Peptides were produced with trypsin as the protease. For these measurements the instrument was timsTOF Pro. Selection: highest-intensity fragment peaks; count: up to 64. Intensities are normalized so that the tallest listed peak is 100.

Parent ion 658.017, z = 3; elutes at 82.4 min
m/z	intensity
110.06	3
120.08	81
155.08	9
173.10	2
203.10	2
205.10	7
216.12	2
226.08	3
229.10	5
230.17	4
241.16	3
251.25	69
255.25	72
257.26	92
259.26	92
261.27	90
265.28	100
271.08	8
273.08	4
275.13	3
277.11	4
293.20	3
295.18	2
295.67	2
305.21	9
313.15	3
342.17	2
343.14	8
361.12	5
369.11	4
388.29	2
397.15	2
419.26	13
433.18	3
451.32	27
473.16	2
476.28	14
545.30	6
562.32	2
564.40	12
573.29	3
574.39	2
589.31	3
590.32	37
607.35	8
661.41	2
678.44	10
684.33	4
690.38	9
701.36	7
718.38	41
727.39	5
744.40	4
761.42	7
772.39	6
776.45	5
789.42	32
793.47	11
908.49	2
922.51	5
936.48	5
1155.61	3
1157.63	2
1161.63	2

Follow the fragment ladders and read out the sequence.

Precursor m/z 658.017 at 3+ works out to 1971.029 Da neutral mass.

Start at 19.018 (water plus a proton) and follow the y series from the C-terminus:
y1 451.32: +432.30 = K(+304.21)
y2 564.40: +113.08 = L/I
y3 678.44: +114.04 = N
y4 793.47: +115.03 = D
y5 922.51: +129.04 = E
MH+ minus the last y ion: 1049.53 = a gap that this step does not resolve

Beginning at a proton (1.007), read the b ions from the N-terminus:
b1 419.26: +418.25 = N with the terminal +304.21
b2 476.28: +57.02 = G
b3 590.32: +114.04 = N
b4 718.38: +128.06 = Q
b5 789.42: +71.04 = A
b6 936.48: +147.06 = F

b 936.48 plus y 922.51 differs from the neutral mass plus two protons by 114.05 = N

The match is (tmtpro)-NGNQAFNEDNLK(tmtpro) (calculated mass 1971.031 Da). The ladders do not distinguish L from I.

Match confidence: 99%
Interpreted peaks:
451.32 → y1+
564.40 → y2+
678.44 → y3+
793.47 → y4+
922.51 → y5+
419.26 → b1+
476.28 → b2+
590.32 → b3+
718.38 → b4+
789.42 → b5+
936.48 → b6+
661.41 → y3-NH3+
776.45 → y4-NH3+
573.29 → b3-NH3+
701.36 → b4-NH3+
772.39 → b5-NH3+
562.32 → a3+
690.38 → a4+
761.42 → a5+
908.49 → a6+
473.16 → internal NEDN
120.08 → imm F
305.21 → intact tag